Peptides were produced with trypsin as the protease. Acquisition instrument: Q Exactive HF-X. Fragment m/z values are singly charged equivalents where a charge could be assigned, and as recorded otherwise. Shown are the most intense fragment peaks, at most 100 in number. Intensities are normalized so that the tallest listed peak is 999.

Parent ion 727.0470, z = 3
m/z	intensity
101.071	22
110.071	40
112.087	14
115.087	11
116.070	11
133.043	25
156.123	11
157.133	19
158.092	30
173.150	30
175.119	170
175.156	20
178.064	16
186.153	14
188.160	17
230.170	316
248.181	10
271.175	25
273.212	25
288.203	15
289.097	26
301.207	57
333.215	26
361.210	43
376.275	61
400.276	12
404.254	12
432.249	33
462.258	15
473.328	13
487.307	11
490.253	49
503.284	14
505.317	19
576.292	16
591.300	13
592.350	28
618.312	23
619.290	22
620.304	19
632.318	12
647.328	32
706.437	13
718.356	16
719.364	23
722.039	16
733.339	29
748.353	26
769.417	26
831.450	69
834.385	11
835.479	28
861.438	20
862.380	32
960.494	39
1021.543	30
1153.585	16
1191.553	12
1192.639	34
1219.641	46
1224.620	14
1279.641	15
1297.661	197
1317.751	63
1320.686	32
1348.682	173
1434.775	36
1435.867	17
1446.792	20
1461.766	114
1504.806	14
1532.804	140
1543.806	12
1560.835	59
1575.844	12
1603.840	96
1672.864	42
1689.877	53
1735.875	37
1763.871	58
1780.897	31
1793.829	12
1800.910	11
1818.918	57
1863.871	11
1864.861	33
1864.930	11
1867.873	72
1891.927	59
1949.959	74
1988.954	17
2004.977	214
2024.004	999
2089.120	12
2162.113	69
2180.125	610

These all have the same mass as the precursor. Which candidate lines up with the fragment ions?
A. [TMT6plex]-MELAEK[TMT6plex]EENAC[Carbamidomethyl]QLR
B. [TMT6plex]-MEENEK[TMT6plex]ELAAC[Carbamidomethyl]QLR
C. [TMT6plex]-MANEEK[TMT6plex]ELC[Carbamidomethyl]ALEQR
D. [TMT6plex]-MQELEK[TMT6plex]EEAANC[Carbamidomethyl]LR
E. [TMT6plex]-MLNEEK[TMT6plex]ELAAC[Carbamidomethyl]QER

The answer is B. Matched fragment ions of the b and y series: 13 for A, 23 for B, 6 for C, 7 for D and 4 for E.

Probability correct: 99%
Marked peaks: 101.071 [imm Q]; 112.087 [imm R-NH3]; 133.043 [imm C(cam)]; 158.092 [y1-NH3]; 175.119 [y1]; 230.170 [intact tag]; 271.175 [y2-NH3]; 288.203 [y2]; 333.215 [a1]; 361.210 [b1]; 462.258 [a2]; 490.253 [b2]; 576.292 [y4]; 591.300 [a3]; 619.290 [b3]; 647.328 [y5]; 733.339 [b4]; 831.450 [y7]; 834.385 [a5]; 862.380 [b5]; 960.494 [y8]; 1219.641 [b6]; 1317.751 [y9]; 1320.686 [a7]; 1348.682 [b7]; 1446.792 [y10]; 1461.766 [b8]; 1504.806 [a9]; 1532.804 [b9]; 1543.806 [y11-NH3]; 1560.835 [y11]; 1575.844 [a10]; 1603.840 [b10]; 1672.864 [y12-NH3]; 1689.877 [y12]; 1735.875 [a11]; 1763.871 [b11]; 1800.910 [y13-H2O]; 1818.918 [y13]; 1891.927 [b12]